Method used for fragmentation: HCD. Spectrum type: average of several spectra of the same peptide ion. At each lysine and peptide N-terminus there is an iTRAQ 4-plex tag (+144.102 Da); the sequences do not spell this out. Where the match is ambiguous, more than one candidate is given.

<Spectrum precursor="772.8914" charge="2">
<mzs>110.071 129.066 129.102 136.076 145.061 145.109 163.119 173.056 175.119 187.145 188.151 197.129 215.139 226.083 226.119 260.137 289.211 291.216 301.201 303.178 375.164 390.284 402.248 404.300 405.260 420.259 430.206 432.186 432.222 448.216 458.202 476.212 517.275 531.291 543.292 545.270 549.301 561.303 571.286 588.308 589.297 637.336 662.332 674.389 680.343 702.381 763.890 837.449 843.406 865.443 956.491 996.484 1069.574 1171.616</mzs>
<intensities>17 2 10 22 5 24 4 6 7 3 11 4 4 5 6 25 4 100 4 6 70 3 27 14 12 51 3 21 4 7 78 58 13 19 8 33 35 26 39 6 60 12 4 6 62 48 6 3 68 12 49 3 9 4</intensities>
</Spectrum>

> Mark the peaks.
291.216 -> y1 +K; 420.259 -> y2 +E; 549.301 -> y3 +E; 680.343 -> y4 +M; 843.406 -> y5 +Y; 956.491 -> y6 +L; 1069.574 -> y7 +I; 260.137 -> b1 +D; 375.164 -> b2 +D; 476.212 -> b3 +T; 589.297 -> b4 +I; 702.381 -> b5 +L; 865.443 -> b6 +Y; 996.484 -> b7 +M; 402.248 -> y2-18; 531.291 -> y3-18; 662.332 -> y4-18; 458.202 -> b3-18; 571.286 -> b4-18; 448.216 -> a3; 561.303 -> a4; 674.389 -> a5; 837.449 -> a6; 763.890 -> prec-18(2+); 187.145 -> internal TI-28; 197.129 -> internal TI-18; 215.139 -> internal TI; 136.076 -> imm. Y; 145.109 -> cleaved tag

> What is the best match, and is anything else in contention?
DDTILYMEEK
P(correct): 99%

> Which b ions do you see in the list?
b1, b2, b3, b4, b5, b6 and b7.

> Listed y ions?
y1, y2, y3, y4, y5, y6 and y7.

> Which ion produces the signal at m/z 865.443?
Peak at m/z 865.443, assigned b6: the first 6 residues (DDTILY), charge 1+.